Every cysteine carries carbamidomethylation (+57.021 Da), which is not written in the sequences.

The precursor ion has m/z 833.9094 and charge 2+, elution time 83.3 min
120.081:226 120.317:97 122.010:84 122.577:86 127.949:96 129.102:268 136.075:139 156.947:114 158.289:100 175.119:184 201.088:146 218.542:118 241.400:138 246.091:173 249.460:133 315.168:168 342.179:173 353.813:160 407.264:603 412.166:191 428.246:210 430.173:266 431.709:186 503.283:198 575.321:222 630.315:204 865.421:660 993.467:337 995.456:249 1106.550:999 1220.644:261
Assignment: MNTTILEAYAAEPSR
Estimated confidence: fairly confident
Molecular formula: C71H115N19O25S
Calculated mass: 1665.8032 Da
Backbone bonds with an ion: 5 of 14
Observed mass: 1665.804 Da
Order taken from the database: M1-N2, T3-I5, E7-Y9, A10-S14
Assignments:
120.081 226 ?
120.317 97 ?
122.010 84 ?
122.577 86 ?
127.949 96 ?
129.102 268 ?
136.075 139 imm(Y)
156.947 114 ?
158.289 100 ?
175.119 184 y1
201.088 146 ?
218.542 118 ?
241.400 138 ?
246.091 173 b2
249.460 133 ?
315.168 168 ?
342.179 173 y3-NH3
353.813 160 ?
407.264 603 ?
412.166 191 ?
428.246 210 ?
430.173 266 b4-H2O
431.709 186 ?
503.283 198 ?
575.321 222 ?
630.315 204 y6
865.421 660 ?
993.467 337 y9
995.456 249 ?
1106.550 999 y10
1220.644 261 ?

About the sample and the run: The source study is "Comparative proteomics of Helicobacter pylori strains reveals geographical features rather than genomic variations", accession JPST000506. Conditions of this sample: organism: Helicobacter pylori. Proteins were proteolysed with trypsin.